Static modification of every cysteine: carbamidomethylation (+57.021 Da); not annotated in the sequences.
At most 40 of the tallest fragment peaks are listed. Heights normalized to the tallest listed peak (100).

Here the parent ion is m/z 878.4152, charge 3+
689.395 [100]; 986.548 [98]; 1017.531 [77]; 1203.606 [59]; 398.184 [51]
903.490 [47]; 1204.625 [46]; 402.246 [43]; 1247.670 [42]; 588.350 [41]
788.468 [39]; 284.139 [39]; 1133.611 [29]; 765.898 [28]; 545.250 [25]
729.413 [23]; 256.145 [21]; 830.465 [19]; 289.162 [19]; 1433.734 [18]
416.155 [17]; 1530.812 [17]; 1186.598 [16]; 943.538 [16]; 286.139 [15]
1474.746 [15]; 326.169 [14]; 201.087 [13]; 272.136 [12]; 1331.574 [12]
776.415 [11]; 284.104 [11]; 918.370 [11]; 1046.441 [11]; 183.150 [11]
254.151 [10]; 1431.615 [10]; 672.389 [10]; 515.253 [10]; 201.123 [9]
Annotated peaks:
y2 +NR: 289.162
y3 +L: 402.246
y5 +SV: 588.350
y6 +T: 689.395
y7 +V: 788.468
y8 +D: 903.490
y9 +N: 1017.531
y10 +W: 1203.606
y13 +GDV: 1474.746
b2 +EA: 201.087
b9: 918.370
b11 +GA: 1046.441
b14 +LGD: 1331.574
y2-NH3: 272.136
y10-NH3: 1186.598
int(VT): 201.123
int(LGD): 286.139
int(WND): 416.155
Peptide call: EAIDESGTDGALGDVWNDVTSVLNR (prob. 99%)
Elemental formula: C110H173N31O44; Calculated mass: 2632.2253 Da; Explained intensity: 50%; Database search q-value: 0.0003; Measured neutral mass: 2632.224 Da

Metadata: The protein sample was treated with trypsin for digestion. Fragment ions were generated by HCD.